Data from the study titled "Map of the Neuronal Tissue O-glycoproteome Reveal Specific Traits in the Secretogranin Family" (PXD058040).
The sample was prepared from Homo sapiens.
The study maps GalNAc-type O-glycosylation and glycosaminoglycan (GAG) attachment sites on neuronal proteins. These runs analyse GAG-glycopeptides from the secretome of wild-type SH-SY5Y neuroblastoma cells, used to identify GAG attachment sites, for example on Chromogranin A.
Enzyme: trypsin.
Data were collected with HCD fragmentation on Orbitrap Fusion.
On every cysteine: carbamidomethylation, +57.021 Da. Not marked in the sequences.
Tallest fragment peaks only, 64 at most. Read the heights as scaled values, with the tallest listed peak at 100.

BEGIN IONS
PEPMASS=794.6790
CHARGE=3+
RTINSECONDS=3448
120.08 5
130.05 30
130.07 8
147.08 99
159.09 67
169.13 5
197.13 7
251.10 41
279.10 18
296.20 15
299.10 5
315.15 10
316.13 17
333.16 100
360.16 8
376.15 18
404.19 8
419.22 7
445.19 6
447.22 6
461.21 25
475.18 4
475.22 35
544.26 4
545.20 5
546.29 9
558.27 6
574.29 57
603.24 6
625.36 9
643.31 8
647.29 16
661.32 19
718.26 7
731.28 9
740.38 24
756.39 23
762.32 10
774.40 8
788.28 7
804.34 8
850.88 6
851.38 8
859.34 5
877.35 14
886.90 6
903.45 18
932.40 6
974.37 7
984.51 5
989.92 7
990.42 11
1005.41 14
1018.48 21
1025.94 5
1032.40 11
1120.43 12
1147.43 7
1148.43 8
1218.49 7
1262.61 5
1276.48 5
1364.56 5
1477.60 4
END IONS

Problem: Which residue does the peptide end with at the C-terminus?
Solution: That is glutamine (Q).

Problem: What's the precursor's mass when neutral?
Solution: With 1.00728 as the proton mass, (m/z − 1.00728) × 3 = 2381.015 Da.

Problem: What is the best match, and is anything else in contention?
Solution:
1. DYPVVSIEDPFDQDDWGAWQ | 99%

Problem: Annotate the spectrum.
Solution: y1 (147.08), y2 (333.16), y3 (404.19), y4 (461.21), y5 (647.29), y6 (762.32), y7 (877.35), y8 (1005.41), y9 (1120.43), y11 (1364.56), b2 (279.10), b3 (376.15), b4 (475.22), b5 (574.29), b6 (661.32), b7 (774.40), b8 (903.45), b9 (1018.48), y1-17 (130.05), y2-18 (315.15), y2-17 (316.13), y7-18 (859.34), b6-18 (643.31), b7-18 (756.39), a2 (251.10), a4 (447.22), a5 (546.29), internal PV-28 (169.13), internal PV (197.13), internal PVV (296.20), internal DPF (360.16), internal SIED (445.19), internal DPFD (475.18), internal QDDW (545.20), internal PFDQD (603.24), internal PVVSIE (625.36), internal PFDQDD (718.26), imm(F) (120.08), imm(W) (159.09)

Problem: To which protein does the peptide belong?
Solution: Alpha-enolase (ENO1, P06733), residues 286 to 305.

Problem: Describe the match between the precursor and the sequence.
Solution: The calculated value is m/z 794.6781, and the resulting error is +1.2 ppm.

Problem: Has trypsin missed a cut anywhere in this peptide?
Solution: Count: 0.

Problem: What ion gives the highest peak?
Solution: It is y2 at m/z 333.16: the last 2 residues (WQ), charge 1+.